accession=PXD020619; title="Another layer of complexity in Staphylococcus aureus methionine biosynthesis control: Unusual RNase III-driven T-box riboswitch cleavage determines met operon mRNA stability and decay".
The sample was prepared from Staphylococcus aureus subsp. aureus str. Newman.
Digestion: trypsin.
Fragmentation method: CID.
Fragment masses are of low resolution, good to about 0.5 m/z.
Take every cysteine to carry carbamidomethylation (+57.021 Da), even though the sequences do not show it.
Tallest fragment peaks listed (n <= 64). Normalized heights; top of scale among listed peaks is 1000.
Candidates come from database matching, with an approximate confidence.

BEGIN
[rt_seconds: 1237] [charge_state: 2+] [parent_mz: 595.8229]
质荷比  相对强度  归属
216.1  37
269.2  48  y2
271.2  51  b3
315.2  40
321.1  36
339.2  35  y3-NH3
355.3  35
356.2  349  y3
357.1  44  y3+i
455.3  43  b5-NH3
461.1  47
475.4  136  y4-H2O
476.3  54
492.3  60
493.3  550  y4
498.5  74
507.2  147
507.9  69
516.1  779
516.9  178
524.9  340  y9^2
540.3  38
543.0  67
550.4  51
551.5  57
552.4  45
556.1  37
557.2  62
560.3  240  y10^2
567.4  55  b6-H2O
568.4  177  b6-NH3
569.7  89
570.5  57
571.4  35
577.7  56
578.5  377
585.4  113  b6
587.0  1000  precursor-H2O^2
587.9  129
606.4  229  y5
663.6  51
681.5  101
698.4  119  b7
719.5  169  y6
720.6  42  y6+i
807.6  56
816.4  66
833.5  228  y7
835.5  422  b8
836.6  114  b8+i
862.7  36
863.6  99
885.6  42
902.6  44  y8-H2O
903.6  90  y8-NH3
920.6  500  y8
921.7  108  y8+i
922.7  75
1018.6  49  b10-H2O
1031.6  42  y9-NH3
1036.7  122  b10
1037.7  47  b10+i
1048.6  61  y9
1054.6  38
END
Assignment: AAQSNLIHSNK[Label:13C(6)15N(2)]
How sure: confident
Next best: none in contention
Elemental formula: C43[13C]6H83N15[15N]2O17 | Error: +1.5 ppm | Explained intensity: 63% | Bonds covered: 10 of 10 | Organism: Staphylococcus aureus | Measured neutral mass: 1189.631 Da